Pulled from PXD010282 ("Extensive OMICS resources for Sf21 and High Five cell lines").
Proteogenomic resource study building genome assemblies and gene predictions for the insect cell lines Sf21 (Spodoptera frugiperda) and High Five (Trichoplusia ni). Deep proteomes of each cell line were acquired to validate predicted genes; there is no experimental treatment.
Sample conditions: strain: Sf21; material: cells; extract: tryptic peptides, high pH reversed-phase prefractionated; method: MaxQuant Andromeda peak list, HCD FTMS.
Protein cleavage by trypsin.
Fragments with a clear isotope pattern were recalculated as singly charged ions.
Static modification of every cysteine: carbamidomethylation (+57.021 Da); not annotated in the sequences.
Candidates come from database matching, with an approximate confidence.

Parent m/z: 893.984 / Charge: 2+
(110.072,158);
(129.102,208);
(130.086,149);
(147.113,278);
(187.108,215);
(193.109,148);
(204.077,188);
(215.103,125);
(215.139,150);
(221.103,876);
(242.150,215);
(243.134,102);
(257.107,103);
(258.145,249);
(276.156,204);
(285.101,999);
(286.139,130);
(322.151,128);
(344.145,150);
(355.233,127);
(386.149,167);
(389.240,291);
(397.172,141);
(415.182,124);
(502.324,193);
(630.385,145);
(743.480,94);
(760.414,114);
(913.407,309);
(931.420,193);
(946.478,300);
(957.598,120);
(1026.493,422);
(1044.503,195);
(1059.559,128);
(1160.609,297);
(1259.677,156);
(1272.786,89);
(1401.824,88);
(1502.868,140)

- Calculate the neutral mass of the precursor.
  1785.953 Da, found by subtracting 1.00728 from the m/z and multiplying the difference by 2.

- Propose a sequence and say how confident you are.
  {"M[Oxidation]HTETTLTLIQILEK": "99%"}

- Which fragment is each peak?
  110.072 -> Imm-H | 129.102 -> y(1)-18 | 130.086 -> y(1)-17 | 147.113 -> y(1) | 215.139 -> internal TL | 221.103 -> b(2)-64 | 242.150 -> internal IQ | 243.134 -> internal LE | 257.107 -> a(2) | 258.145 -> y(2)-18 | 276.156 -> y(2) | 285.101 -> b(2) | 322.151 -> b(3)-64 | 355.233 -> internal LIQ | 386.149 -> b(3) | 389.240 -> y(3) | 502.324 -> y(4) | 630.385 -> y(5) | 913.407 -> b(8)-18 | 931.420 -> b(8) | 957.598 -> y(8) | 1026.493 -> b(9)-18 | 1044.503 -> b(9) | 1272.786 -> y(11) | 1401.824 -> y(12) | 1502.868 -> y(13)

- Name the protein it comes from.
  SFRICE_008262 (SFRICE_008262, A0A2H1VCV7, Spodoptera frugiperda), residues 50 to 64 (other genes whose proteins hold it: 2).

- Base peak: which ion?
  m/z 285.101, ion b(2), the first 2 residues (MH), charge 1+.